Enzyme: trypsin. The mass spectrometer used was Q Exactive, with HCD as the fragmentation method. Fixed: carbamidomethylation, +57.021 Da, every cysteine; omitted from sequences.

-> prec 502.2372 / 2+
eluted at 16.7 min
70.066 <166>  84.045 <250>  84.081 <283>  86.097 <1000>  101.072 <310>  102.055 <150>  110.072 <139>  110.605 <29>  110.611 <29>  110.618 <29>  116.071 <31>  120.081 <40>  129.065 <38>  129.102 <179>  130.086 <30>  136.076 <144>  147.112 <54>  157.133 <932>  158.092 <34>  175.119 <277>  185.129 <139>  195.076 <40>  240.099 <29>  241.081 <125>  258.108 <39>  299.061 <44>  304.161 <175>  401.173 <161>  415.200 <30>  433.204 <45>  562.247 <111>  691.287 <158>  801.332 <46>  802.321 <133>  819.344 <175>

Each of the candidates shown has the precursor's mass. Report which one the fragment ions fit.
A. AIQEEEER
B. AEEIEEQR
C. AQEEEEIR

Best fit: A

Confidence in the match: 99%
Peak labels:
imm. E-H2O 84.045
imm. L/I 86.097
imm. Q 101.072
imm. E 102.055
a2 157.133
y1-NH3 158.092
y1 175.119
b2 185.129
QE-H2O internal 240.099
QE internal 258.108
y2 304.161
y6-H2O++ 401.173
y3 433.204
y4 562.247
y5 691.287
y6-H2O 801.332
y6-NH3 802.321
y6 819.344